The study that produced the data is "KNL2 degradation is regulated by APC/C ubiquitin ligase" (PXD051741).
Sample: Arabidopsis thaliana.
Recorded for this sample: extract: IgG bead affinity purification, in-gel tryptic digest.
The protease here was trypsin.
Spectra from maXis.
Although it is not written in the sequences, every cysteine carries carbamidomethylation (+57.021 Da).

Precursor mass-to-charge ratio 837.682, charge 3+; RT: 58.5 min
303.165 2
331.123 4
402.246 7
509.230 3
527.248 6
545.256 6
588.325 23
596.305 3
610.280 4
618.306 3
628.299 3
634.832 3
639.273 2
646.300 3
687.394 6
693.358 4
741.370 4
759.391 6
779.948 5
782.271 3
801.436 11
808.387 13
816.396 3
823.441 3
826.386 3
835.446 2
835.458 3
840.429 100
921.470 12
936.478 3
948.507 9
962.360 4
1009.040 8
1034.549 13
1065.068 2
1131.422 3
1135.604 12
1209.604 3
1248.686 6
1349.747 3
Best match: LHGSEDFDDDDDDSFNVWNLR
P(correct): 0.90
Calculated monoisotopic mass: 2510.0258 Da
Explained intensity: 22%
Cleavages seen: 7 of 20
Marked peaks:
303.165 2 ?
331.123 4 ?
402.246 7 y3
509.230 3 ?
527.248 6 ?
545.256 6 ?
588.325 23 y4
596.305 3 ?
610.280 4 ?
618.306 3 ?
628.299 3 ?
634.832 3 ?
639.273 2 b6
646.300 3 ?
687.394 6 y5
693.358 4 ?
741.370 4 ?
759.391 6 ?
779.948 5 ?
782.271 3 b14^2+
801.436 11 y6
808.387 13 ?
816.396 3 ?
823.441 3 ?
826.386 3 ?
835.446 2 ?
835.458 3 ?
840.429 100 ?
921.470 12 ?
936.478 3 ?
948.507 9 y7
962.360 4 b17^2+
1009.040 8 ?
1034.549 13 ?
1065.068 2 ?
1131.422 3 b10
1135.604 12 ?
1209.604 3 ?
1248.686 6 ?
1349.747 3 ?